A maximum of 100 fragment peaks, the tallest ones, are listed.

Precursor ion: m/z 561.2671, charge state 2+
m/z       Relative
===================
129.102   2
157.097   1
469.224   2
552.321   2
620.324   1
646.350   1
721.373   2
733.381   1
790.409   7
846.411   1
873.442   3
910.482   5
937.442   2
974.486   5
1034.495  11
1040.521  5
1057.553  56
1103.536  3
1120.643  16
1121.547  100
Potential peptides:
  SPM[+15.9949]GSEQTRL, probability 0.90
Elemental formula: C44H76N14O18S; Error: +1.2 ppm; Intensity explained: 13%; Source protein: Engulfment and cell motility protein 3 (ELMO3, Q96BJ8); Protein positions: 664-673; Taxon: Homo sapiens; Measured neutral mass: 1120.520 Da; Residues whose order the peaks leave open: E6-L10
Assignments:
157.097 → a2
469.224 → y8++
646.350 → y5
733.381 → y6
790.409 → y7
873.442 → y8-CH4SO
937.442 → y8
1034.495 → y9

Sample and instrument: Biological source: Homo sapiens. A protease was not used on the sample before the peptides were measured. The instrument used was Orbitrap Ascend.